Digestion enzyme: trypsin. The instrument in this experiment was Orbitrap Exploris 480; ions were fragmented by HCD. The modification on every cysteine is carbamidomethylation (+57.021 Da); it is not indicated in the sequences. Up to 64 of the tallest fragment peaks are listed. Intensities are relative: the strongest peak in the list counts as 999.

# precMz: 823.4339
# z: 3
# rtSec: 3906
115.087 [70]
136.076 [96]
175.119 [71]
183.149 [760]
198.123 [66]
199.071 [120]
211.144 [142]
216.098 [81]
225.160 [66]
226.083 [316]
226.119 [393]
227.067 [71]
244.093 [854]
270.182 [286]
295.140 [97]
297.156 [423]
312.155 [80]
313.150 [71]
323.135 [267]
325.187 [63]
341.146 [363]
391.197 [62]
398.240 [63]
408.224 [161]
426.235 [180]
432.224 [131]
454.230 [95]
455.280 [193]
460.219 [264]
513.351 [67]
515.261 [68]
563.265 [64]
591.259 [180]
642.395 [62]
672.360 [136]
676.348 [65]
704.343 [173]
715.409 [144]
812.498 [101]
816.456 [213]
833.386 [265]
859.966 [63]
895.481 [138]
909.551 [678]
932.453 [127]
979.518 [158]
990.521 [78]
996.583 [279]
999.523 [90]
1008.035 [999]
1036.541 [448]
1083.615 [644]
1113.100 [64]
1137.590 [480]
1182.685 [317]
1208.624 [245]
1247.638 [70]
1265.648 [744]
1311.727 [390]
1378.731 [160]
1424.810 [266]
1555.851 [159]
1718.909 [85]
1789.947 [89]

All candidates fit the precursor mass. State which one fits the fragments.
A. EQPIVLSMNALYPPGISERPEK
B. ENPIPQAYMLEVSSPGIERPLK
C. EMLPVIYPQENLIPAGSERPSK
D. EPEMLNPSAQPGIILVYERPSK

Best fit: B
b and y ion matches: 0 for A, 20 for B, 1 for C and 0 for D.

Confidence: confident, 99%
Peak annotations: imm. Y (136.076) | internal PI-CO (183.149) | internal PQ-CO (198.123) | internal PI (211.144) | a2 (216.098) | b2-H2O (226.083) | internal PQ (226.119) | b2-NH3 (227.067) | b2 (244.093) | internal PQA (297.156) | a3 (313.150) | b3-H2O (323.135) | internal NPI (325.187) | b3 (341.146) | y7-NH3++ (398.240) | a4 (426.235) | b4 (454.230) | y8++ (455.280) | internal PQAY (460.219) | y4 (513.351) | internal PQAYM (591.259) | y5 (642.395) | internal PQAYML (704.343) | y7 (812.498) | y15++ (859.966) | y16++ (895.481) | y8 (909.551) | y9 (996.583) | y18-NH3++ (999.523) | y18++ (1008.035) | y10 (1083.615) | y20++ (1113.100) | y11 (1182.685) | y12 (1311.727) | y13 (1424.810) | y14 (1555.851) | y15 (1718.909) | y16 (1789.947)